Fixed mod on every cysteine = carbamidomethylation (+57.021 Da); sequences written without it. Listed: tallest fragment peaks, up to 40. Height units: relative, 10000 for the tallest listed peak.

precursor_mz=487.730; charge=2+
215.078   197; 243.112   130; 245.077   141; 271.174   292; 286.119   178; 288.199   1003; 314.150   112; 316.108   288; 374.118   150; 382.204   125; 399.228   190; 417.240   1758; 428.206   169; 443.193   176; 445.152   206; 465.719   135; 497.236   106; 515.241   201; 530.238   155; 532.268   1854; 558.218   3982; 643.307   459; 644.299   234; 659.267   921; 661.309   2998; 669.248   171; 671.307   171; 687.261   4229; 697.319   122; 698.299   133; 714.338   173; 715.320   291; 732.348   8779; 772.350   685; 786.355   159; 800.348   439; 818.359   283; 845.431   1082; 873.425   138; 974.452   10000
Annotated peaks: nothing assigned
Peptide call: no reliable match

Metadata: Sample source (organism): Mus musculus. Sample details: material: sperm from caudal epididymis; time: 8 weeks old; multiplexed genotypes: Tmem232 knockout and wild type. The digesting enzyme was trypsin. Tandem mass spectra were obtained on timsTOF Pro. Multiply charged fragments may be listed at their singly charged m/z, since the data were charge-deconvoluted.